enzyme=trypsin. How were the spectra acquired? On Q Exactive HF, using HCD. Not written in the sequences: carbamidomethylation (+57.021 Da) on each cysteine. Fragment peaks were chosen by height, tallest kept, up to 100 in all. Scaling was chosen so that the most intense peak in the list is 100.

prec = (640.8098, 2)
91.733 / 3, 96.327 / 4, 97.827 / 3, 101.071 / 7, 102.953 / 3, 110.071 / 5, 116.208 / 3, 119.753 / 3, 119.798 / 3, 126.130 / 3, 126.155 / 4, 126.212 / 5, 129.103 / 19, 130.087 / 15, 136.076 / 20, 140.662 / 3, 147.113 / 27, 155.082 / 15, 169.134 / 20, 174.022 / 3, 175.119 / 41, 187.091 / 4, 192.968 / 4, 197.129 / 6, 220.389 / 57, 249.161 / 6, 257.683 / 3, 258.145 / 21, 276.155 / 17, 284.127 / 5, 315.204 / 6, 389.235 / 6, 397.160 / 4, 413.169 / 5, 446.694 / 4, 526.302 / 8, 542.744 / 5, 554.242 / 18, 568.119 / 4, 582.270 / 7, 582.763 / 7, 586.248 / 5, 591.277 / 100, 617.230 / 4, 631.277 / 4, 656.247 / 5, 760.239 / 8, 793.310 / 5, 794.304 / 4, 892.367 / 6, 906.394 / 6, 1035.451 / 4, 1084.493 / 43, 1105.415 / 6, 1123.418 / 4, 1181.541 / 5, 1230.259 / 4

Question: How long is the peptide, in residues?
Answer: It has 11 residues.

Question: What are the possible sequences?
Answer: VPGEEQDHIEK - 0.99

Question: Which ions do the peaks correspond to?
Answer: 101.071 -> immonium Q, 110.071 -> immonium H, 129.103 -> y1-H2O, 130.087 -> y1-NH3, 147.113 -> y1, 155.082 -> int PG, 169.134 -> a2, 197.129 -> b2, 258.145 -> y2-H2O, 276.155 -> y2, 389.235 -> y3, 413.169 -> int PGEE, 446.694 -> b8++, 526.302 -> y4, 542.744 -> y9++, 582.270 -> y10-H2O++, 582.763 -> y10-NH3++, 591.277 -> y10++, 892.367 -> b8, 1084.493 -> y9, 1181.541 -> y10

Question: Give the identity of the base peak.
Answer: That's y10++ at m/z 591.277, in other words the last 10 residues (PGEEQDHIEK), charge 2+.

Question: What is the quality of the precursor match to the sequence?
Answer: The m/z calculates to 640.8095, so the error is +0.5 ppm.

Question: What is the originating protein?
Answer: Carnitine O-octanoyltransferase, isoform A (CROT, Q9VB02), residues 173 to 183.

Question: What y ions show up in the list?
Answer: y1, y2, y3, y4, y9 and y10.